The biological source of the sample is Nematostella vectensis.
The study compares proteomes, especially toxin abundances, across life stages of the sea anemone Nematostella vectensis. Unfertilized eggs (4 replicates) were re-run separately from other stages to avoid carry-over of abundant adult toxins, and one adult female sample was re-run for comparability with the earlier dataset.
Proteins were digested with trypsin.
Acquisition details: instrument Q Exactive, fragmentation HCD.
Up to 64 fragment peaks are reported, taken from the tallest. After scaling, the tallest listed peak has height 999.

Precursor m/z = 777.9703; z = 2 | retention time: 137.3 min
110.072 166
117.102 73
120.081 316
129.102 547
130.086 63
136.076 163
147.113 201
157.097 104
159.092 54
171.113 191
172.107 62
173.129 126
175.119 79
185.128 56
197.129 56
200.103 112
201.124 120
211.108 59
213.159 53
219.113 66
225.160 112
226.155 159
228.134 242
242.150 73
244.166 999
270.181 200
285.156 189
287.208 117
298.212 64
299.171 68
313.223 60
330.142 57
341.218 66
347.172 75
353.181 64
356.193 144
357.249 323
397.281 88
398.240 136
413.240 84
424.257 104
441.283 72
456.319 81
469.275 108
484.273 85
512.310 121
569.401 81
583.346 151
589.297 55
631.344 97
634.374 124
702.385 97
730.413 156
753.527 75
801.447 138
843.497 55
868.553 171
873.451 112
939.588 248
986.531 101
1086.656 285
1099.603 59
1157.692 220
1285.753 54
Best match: LGVQAFADALLVIPK, probability 90%
Modified residues: none; Formula: C74H123N17O19; Calculated monoisotopic mass: 1553.9181 Da; Precursor mass error: +5.1 ppm; Bonds covered: 13 of 14; Protein match: Uncharacterized protein (NEMVEDRAFT_v1g160314, A7RLY5); Protein's organism: Nematostella vectensis; Neutral mass: 1553.926 Da; Residues the ladder does not order: L1-G2
Assigned peaks:
110.072 166 ?
117.102 73 ?
120.081 316 imm F
129.102 547 y1-H2O
130.086 63 y1-NH3
136.076 163 ?
147.113 201 y1
157.097 104 internal GV
159.092 54 ?
171.113 191 b2
172.107 62 internal QA-CO
173.129 126 ?
175.119 79 ?
185.128 56 internal AL
197.129 56 ?
200.103 112 internal QA
201.124 120 ?
211.108 59 ?
213.159 53 internal LV
219.113 66 internal AF
225.160 112 ?
226.155 159 y2-H2O
228.134 242 internal VQ
242.150 73 ?
244.166 999 y2
270.181 200 b3
285.156 189 internal GVQ
287.208 117 ?
298.212 64 internal ALL
299.171 68 internal VQA
313.223 60 ?
330.142 57 ?
341.218 66 ?
347.172 75 internal QAF
353.181 64 ?
356.193 144 internal GVQA
357.249 323 y3
397.281 88 internal ALLV
398.240 136 b4
413.240 84 internal DALL
424.257 104 ?
441.283 72 a5
456.319 81 y4
469.275 108 b5
484.273 85 ?
512.310 121 ?
569.401 81 y5
583.346 151 ?
589.297 55 ?
631.344 97 ?
634.374 124 y12-H2O^2
702.385 97 ?
730.413 156 ?
753.527 75 y7
801.447 138 ?
843.497 55 ?
868.553 171 y8
873.451 112 b9
939.588 248 y9
986.531 101 b10
1086.656 285 y10
1099.603 59 ?
1157.692 220 y11
1285.753 54 y12